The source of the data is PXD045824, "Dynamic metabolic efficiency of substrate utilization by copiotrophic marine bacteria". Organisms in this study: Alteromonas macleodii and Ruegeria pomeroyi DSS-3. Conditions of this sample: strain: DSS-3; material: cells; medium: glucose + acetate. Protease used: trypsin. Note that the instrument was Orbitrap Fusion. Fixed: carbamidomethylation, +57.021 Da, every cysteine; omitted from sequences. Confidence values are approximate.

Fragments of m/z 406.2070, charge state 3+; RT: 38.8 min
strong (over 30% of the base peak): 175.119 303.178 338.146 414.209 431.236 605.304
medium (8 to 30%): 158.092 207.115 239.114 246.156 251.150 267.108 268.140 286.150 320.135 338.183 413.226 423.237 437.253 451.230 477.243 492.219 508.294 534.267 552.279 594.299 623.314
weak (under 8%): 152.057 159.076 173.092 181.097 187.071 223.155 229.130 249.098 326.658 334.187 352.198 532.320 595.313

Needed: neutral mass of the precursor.
By the relation M = (m/z − 1.00728) × 3, M is 1215.599 Da.

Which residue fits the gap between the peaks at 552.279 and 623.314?
The difference is 71.035, which corresponds to alanine (A), residue mass 71.037.

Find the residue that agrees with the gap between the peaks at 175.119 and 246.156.
The interval measures 71.037 and matches alanine (A), residue mass 71.037.

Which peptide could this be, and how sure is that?
1) AEHLTAYQGAR, almost certain

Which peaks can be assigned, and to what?
158.092 is y1-17 | 173.092 is a2 | 175.119 is y1 | 223.155 is HL-28 internal | 229.130 is y2-17 | 239.114 is EH-28 internal | 246.156 is y2 | 249.098 is EH-18 internal | 251.150 is HL internal | 267.108 is EH internal | 286.150 is y3-17 | 303.178 is y3 | 320.135 is b3-18 | 334.187 is HLT-18 internal | 338.146 is b3 | 352.198 is HLT internal | 413.226 is y4-18 | 414.209 is y4-17 | 423.237 is a4 | 431.236 is y4 | 451.230 is b4 | 534.267 is b5-18 | 552.279 is b5 | 594.299 is y5 | 605.304 is b6-18 | 623.314 is b6